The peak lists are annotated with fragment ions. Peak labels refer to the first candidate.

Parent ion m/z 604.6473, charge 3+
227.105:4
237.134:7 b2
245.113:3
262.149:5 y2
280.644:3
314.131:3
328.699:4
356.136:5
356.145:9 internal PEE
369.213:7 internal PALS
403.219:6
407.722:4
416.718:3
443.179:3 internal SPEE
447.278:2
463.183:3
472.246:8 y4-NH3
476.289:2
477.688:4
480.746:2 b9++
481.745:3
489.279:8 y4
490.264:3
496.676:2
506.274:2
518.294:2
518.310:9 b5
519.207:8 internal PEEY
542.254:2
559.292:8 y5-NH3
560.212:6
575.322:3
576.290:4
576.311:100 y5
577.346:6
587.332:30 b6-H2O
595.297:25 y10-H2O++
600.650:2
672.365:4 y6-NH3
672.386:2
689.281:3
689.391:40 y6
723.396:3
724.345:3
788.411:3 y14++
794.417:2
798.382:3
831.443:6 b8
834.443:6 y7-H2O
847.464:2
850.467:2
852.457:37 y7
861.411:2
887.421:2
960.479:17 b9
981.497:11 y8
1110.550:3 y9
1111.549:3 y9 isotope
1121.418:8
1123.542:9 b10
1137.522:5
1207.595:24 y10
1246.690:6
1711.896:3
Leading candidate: HVPALSPEEYLSNISR
Probability correct: 0.99
PTMs: none | Theoretical neutral mass: 1810.9214 Da

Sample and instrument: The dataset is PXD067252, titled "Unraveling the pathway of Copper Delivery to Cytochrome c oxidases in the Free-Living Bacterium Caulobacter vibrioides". The material is from Caulobacter vibrioides NA1000. Conditions of this sample: strain: NA1000; material: whole cells. The digesting enzyme was trypsin. Instrument | timsTOF Pro.